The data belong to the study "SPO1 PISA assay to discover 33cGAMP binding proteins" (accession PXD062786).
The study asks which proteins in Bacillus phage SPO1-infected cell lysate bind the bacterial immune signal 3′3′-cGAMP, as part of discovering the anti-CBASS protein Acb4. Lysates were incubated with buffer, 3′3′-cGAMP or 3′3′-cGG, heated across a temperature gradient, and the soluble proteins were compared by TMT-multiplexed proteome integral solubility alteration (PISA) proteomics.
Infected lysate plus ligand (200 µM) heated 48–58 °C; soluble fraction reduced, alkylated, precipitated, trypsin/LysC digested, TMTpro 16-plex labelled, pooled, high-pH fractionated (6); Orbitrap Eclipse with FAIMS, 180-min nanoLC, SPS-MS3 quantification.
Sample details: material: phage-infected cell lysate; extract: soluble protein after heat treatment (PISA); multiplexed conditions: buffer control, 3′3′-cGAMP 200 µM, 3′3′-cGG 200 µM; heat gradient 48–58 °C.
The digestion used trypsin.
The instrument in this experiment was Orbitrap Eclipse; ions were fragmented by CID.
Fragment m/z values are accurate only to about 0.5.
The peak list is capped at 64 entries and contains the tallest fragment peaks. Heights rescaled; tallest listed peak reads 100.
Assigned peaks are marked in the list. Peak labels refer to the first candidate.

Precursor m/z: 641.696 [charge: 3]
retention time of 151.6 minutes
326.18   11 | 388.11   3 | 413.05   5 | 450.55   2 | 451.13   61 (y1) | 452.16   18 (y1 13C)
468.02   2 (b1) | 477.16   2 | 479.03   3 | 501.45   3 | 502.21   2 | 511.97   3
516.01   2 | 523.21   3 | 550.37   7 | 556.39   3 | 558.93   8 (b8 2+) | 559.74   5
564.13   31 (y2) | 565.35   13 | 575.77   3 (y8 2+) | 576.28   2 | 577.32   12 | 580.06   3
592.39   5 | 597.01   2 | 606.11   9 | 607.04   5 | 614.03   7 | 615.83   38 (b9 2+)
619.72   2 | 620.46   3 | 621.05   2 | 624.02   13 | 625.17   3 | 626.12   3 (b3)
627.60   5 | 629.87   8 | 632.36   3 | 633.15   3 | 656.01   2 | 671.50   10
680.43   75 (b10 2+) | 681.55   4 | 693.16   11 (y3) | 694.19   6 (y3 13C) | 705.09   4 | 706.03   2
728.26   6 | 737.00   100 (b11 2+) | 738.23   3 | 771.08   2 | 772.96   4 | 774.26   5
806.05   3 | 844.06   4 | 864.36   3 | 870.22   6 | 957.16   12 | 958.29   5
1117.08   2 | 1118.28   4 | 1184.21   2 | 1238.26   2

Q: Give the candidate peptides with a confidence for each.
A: (+304.21)-YSAFAGTDLELK(+304.21) [0.99]